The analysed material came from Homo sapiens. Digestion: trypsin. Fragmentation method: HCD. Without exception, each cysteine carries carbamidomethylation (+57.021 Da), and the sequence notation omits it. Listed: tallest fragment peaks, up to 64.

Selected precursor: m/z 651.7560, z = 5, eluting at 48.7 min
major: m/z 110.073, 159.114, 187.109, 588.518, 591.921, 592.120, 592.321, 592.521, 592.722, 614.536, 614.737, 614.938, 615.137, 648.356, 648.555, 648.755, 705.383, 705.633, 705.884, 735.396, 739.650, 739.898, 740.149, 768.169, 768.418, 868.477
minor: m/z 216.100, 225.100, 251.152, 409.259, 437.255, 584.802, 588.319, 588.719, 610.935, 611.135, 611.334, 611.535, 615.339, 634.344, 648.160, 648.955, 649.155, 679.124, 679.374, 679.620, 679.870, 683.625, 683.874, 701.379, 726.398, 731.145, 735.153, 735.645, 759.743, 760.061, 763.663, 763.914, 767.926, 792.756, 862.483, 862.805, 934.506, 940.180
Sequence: SVLHSQPIVSIRVWGVGRDNGRDFAYVAR (0.60)
Assigned peaks: 110.073 = immonium H; 159.114 = a2; 187.109 = b2; 409.259 = a4; 437.255 = b4; 584.802 = y10(2+); 591.921 = y26(5+); 592.120 = y26(5+) M+1; 592.321 = y26(5+) M+2; 592.521 = y26(5+) M+3; 614.536 = y27(5+); 614.737 = y27(5+) M+1; 614.938 = y27(5+) M+2; 615.137 = y27(5+) M+3; 648.160 = prec-H2O(5+); 648.356 = prec-NH3(5+); 648.555 = prec-NH3(5+) M+1; 648.755 = prec-NH3(5+) M+2; 648.955 = prec-NH3(5+) M+3; 726.398 = y6; 862.483 = b8; 868.477 = y23(3+); 940.180 = y25(3+)